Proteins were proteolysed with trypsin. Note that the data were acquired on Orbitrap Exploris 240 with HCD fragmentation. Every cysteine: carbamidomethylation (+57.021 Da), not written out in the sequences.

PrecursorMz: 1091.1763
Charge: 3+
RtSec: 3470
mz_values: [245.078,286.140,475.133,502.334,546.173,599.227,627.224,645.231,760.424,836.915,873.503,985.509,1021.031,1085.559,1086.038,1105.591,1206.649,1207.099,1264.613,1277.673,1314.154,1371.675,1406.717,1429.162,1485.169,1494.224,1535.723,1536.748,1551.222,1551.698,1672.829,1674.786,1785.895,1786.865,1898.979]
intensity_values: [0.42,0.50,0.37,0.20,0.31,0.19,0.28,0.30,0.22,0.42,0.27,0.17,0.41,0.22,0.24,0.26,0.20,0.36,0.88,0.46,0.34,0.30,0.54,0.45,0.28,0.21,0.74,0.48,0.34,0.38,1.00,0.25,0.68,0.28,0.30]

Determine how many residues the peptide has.
Residues: 29.

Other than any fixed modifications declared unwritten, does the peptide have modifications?
No, there is none to report.

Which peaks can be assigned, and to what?
- 502.33: y4+
- 760.42: y6+ +EE
- 873.50: y7+ +I
- 1105.59: y9+ +MT
- 1206.65: y10+ +T
- 1277.67: y11+ +A
- 1406.72: y12+ +E
- 1672.83: y14+ +HE
- 836.92: y14++
- 1785.90: y15+ +L
- 1898.98: y16+ +L
- 985.51: y17++ +A
- 1021.03: y18++ +A
- 1085.56: y19++ +E
- 1207.10: y21++ +NE
- 1264.61: y22++ +D
- 1314.15: y23++ +V
- 1371.68: y24++ +D
- 1429.16: y25++ +D
- 1551.22: y27++ +DE
- 286.14: b3+ +VAD
- 645.23: b6+ +EDD
- 1485.17: y26-NH3++
- 627.22: b6-H2O+
- 245.08: internal DE
- 475.13: internal DEDD

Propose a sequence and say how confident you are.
{"VADEDDVDNEEAALLHEEATMTIEELLTR": 0.99}

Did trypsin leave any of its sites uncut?
No missed sites.

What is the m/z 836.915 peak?
m/z 836.915 is y14++: the last 14 residues (HEEATMTIEELLTR), charge 2+.

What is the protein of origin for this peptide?
Protein phosphatase 1G (PPM1G, O15355), residues 131 to 159.

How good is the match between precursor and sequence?
m/z (calc) = 1091.1768; error = -0.5 ppm.